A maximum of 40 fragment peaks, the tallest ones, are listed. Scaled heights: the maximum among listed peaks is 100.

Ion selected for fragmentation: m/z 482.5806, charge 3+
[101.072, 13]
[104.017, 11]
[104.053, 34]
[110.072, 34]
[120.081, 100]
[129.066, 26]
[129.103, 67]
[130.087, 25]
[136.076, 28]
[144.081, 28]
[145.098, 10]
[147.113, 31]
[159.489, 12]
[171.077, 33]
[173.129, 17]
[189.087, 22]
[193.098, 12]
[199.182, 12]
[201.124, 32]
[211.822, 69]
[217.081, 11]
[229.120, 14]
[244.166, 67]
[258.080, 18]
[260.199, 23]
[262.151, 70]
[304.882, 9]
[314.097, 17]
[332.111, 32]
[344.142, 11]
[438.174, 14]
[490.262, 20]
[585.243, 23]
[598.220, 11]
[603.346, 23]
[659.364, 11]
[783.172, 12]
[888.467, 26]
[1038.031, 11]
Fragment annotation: y1 147.113; y2 260.199; y5 659.364; y7 888.467; b2 217.081; b3 332.111; y1-H2O 129.103; y1-NH3 130.087; b3-H2O 314.097; a2 189.087; imm(Q) 101.072; imm(H) 110.072; imm(F) 120.081
Peptide: TDDLITQFHDIK
Confidence: firm
PTMs: none | Calculated monoisotopic mass: 1444.7198 Da | Error: +0.1 ppm | Explained intensity: 40% | Bond coverage: 6 of 11 | Protein: Uncharacterized protein YtqA (ytqA, O35008) | Protein's organism: Bacillus subtilis | Neutral mass: 1444.720 Da | Residues whose order the peaks leave open: T1-D2, T6-Q7, F8-D10

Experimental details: The sample was sourced from Bacillus subtilis subsp. subtilis str. 168. Experimental condition: strain: 168. Proteins were subjected to digestion with trypsin. Spectra from Q Exactive.